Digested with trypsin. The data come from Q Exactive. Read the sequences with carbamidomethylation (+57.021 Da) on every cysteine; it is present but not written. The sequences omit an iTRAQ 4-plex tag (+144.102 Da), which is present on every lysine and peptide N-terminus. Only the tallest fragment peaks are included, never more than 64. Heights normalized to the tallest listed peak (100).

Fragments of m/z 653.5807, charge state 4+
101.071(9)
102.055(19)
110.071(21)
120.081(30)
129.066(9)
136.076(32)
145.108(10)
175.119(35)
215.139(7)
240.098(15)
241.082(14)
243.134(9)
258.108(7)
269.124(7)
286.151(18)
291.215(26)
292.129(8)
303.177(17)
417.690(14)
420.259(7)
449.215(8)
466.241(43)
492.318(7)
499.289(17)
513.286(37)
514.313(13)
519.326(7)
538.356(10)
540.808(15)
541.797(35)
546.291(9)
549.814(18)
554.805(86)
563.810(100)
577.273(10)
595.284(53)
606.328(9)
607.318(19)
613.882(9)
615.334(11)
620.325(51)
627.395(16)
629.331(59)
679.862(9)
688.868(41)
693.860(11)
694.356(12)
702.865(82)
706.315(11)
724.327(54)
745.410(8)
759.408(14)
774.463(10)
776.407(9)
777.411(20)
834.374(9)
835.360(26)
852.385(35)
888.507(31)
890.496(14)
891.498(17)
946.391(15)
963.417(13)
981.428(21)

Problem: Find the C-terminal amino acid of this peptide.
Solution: R (arginine).

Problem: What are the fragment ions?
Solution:
b8^2+: 563.810
b8-H2O^2+: 554.805
b10^2+: 702.865
b9^2+: 629.331
y5: 724.327
y4: 595.284
b9-H2O^2+: 620.325
y3: 466.241
b7^2+: 513.286
y1: 175.119
y6: 852.385
Y immonium: 136.076
b6: 888.507
F immonium: 120.081
y6-NH3: 835.360
y7: 981.428
H immonium: 110.071
E immonium: 102.055
y2-NH3: 286.151
y2: 303.177
b4: 627.395
int. EQ-H2O: 240.098
b11^2+: 759.408
y6-H2O^2+: 417.690
b3: 514.313
y7-H2O: 963.417
b10-NH3^2+: 694.356
b10-H2O^2+: 693.860
y5-H2O: 706.315
cleaved tag: 145.108
b5: 774.463
y4-H2O: 577.273
Q immonium: 101.071
y6-H2O: 834.374
int. LE: 243.134
y3-NH3: 449.215
int. YQ: 292.129
int. LE-CO: 215.139
int. EQ: 258.108

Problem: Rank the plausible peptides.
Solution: LQQLFNHTMFILEQEEYQR
P(correct): 0.99

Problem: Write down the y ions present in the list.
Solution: y1, y2, y3, y4, y5, y6 and y7.

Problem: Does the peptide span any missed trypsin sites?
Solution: There are none.

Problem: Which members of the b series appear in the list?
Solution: b3, b4, b5, b6, b7, b8, b9, b10 and b11.

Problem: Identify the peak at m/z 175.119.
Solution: The m/z 175.119 peak is y1, meaning the last residue (R), charge 1+.